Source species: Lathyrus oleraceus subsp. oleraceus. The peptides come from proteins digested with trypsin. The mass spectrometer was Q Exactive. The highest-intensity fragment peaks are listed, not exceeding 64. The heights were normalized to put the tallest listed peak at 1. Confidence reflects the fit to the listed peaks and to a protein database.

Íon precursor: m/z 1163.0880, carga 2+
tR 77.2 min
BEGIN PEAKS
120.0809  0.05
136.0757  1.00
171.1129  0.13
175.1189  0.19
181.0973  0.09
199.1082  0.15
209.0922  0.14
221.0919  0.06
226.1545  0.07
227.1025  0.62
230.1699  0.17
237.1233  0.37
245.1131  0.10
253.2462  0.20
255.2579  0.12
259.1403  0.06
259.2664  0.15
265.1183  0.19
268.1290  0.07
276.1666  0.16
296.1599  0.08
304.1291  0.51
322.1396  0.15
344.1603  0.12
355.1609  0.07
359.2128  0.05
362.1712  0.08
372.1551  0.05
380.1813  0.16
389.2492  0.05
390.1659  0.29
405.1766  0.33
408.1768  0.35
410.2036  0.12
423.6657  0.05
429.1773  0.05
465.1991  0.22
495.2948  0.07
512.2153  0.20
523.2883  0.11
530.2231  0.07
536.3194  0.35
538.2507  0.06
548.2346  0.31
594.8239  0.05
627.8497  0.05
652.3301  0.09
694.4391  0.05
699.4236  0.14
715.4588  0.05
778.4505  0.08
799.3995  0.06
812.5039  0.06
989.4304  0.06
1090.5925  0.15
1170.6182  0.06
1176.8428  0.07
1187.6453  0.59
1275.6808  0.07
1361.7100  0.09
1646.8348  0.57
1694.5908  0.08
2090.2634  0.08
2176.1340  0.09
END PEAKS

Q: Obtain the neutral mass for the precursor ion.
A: It is 2324.161 Da, since (m/z − 1.00728) × 2 gives that value.

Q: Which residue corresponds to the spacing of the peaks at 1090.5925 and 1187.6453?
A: That is a gap of 97.0528, so it matches proline (P) (residue mass 97.0528).

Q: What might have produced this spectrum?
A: [Acetyl]-TTYGTIPTSSSPPTNLEFITR
Estimated confidence: 99%
Competing matches: none found

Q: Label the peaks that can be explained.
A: 175.1189: y1, 276.1666: y2, 389.2492: y3, 536.3194: y4, 778.4505: y6, 1090.5925: y9, 1187.6453: y10, 1361.7100: y12, 1646.8348: y15, 245.1131: b2, 408.1768: b3, 465.1991: b4, 259.1403: y2-NH3, 1170.6182: y10-NH3, 227.1025: b2-H2O, 390.1659: b3-H2O, 548.2346: b5-H2O, 380.1813: a3, 171.1129: int PT-CO, 181.0973: int PT-H2O, 199.1082: int PT, 221.0919: int YG, 237.1233: int TY-CO, 265.1183: int TY, 296.1599: int PPT, 304.1291: int TYG-H2O, 322.1396: int TYG, 410.2036: int PPTN, 523.2883: int PPTNL, 652.3301: int PPTNLE, 120.0809: imm. F, 136.0757: imm. Y

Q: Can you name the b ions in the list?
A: b2, b3 and b4.